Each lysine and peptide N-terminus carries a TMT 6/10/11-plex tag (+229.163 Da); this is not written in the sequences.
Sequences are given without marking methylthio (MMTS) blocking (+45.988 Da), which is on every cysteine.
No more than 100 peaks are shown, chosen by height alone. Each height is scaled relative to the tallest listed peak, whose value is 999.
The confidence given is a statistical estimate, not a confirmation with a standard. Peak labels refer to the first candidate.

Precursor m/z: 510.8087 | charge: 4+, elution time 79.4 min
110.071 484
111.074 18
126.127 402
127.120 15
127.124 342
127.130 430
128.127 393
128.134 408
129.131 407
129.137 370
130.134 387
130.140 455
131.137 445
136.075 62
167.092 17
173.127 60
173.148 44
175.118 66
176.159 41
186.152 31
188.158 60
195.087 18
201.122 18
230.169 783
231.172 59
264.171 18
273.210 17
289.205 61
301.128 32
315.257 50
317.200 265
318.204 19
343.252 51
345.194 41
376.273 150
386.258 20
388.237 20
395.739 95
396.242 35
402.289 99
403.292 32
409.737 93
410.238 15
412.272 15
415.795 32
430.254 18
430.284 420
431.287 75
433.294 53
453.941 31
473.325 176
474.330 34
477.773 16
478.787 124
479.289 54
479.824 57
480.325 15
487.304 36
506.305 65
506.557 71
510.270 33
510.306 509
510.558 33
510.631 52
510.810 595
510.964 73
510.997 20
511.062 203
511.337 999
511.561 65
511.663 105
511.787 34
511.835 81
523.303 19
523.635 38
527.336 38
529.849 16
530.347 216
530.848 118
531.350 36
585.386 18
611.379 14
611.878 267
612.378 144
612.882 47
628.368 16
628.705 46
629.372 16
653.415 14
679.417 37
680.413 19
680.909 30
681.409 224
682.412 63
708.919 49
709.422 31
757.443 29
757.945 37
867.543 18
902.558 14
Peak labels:
cleaved tag	230.169
parent 4+	510.810
Imm-H	110.071
reporter	130.140
reporter	131.137
reporter	127.130
b2	430.284
reporter	128.134
reporter	129.131
reporter	126.127
reporter	128.127
reporter	130.134
reporter	129.137
reporter	127.124
y6 2+	611.878
b1	317.200
b5	681.409
y5 2+	530.347
parent 4+ M+1	511.062
y2	473.325
y1	376.273
y6 2+ M+1	612.378
y5 2+ M+1	530.848
a2	402.289
b6 2+	409.737
b2 M+1	431.287
parent-H2O 4+ M+1	506.557
parent-H2O 4+	506.305
b5 M+1	682.412
Imm-Y	136.075
a1	289.205
cleaved tag M+1	231.172
y4 2+	479.824
y8 2+	708.919
y6 2+ M+2	612.882
b3	527.336
y9 2+ M+1	757.945
y5 2+ M+2	531.350
y2 M+1	474.330
a2 M+1	403.292
y3 2+	415.795
internal HY	301.128
y8 2+ M+1	709.422
y7 3+	453.941
y9 2+	757.443
b1 M+1	318.204
b10 3+	523.303
internal GH	195.087
Imm-H M+1	111.074
internal GH-CO	167.092
b6 2+ M+1	410.238
b2-H2O	412.272
reporter	127.120
y4 2+ M+1	480.325
a5	653.415
Likeliest peptide: SLPPGHYTQKPK
P(correct): 99%
Close rivals: none close
PTMs: only the fixed ones
Monoisotopic mass: 2039.2136 Da
Precursor error: -3.9 ppm
Source protein: OCIA domain-containing protein 1 (Ociad1, Q5XIG4)
Location: 122-133
Organism: Rattus norvegicus
Observed mass: 2039.206 Da

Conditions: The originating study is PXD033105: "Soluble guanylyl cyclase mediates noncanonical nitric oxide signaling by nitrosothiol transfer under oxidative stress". Species in the dataset: Mus musculus and Rattus norvegicus. Protein cleavage by trypsin. The mass spectrometer used for acquisition was Q Exactive HF.